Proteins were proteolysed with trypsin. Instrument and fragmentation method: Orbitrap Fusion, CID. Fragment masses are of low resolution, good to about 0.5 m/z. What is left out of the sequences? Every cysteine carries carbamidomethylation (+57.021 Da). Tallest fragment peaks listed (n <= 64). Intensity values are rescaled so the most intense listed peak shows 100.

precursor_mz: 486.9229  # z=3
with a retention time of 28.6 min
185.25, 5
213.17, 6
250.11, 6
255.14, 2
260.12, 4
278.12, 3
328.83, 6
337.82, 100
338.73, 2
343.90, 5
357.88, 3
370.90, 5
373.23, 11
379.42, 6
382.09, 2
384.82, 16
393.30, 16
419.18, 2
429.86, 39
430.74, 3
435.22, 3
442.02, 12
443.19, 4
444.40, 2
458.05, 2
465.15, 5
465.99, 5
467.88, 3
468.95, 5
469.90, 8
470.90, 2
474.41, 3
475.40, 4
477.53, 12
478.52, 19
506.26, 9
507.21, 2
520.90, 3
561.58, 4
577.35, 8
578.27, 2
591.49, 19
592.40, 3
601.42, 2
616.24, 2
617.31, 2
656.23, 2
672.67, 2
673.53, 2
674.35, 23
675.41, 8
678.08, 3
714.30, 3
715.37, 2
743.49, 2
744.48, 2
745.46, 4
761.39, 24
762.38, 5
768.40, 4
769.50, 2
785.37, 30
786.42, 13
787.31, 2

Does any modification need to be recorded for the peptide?
No, there is none to report.

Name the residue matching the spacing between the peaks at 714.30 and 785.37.
Spacing 71.07 -> alanine (A), residue mass 71.04.

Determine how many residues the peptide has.
Its length is 14 residues.

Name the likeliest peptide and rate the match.
1) NYSHVLAPASTNGK: 99%

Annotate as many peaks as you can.
250.11: a(2), 260.12: b(2)-18, 278.12: b(2), 337.82: y(7)^2+, 373.23: y(8)^2+, 393.30: b(7)^2+, 429.86: y(9)^2+, 442.02: b(8)^2+, 477.53: b(9)^2+, 506.26: y(5), 507.21: y(5) isotope, 577.35: y(6), 578.27: y(6) isotope, 591.49: y(12)^2+, 674.35: y(7), 675.41: y(7) isotope, 714.30: b(6), 715.37: b(6) isotope, 745.46: y(8), 785.37: b(7), 786.42: b(7) isotope

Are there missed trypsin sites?
Count: 0.

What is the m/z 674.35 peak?
The peak at m/z 674.35 is assigned to y(7), which represents the last 7 residues (PASTNGK), charge 1+.

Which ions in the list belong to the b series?
b2, b6, b7, b8 and b9.

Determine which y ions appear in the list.
y5, y6, y7, y8, y9 and y12.